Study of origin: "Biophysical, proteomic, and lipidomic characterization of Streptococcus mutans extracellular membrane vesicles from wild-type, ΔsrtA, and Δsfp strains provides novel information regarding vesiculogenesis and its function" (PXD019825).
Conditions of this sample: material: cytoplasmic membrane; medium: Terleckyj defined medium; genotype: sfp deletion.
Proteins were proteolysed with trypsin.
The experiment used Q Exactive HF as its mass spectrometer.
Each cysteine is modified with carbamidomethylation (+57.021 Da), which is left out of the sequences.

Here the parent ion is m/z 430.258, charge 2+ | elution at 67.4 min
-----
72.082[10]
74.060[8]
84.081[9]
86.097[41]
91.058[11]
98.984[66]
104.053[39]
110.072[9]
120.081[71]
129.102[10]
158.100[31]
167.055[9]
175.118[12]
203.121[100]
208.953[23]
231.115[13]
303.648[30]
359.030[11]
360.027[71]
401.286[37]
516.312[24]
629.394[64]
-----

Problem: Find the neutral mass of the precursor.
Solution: By the relation M = (m/z − 1.00728) × 2, M is 858.501 Da.

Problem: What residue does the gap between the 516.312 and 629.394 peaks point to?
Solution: The gap is 113.082, which matches leucine or isoleucine (L/I), residue mass 113.084.

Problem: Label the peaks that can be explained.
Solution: {"175.118": "y1", "401.286": "y3", "516.312": "y4", "629.394": "y5", "231.115": "b2", "203.121": "a2", "72.082": "immonium V", "86.097": "immonium L/I", "104.053": "immonium M"}

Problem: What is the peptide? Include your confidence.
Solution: MVIDLIR 99%

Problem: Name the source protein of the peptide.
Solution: Cytidine deaminase (IGS65_002660, A0AAX1K3L4), residues 1 to 7.

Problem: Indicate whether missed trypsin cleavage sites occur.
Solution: No missed sites.

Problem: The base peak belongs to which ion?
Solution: It is a2 at m/z 203.121: the first 2 residues (MV), charge 1+, minus CO.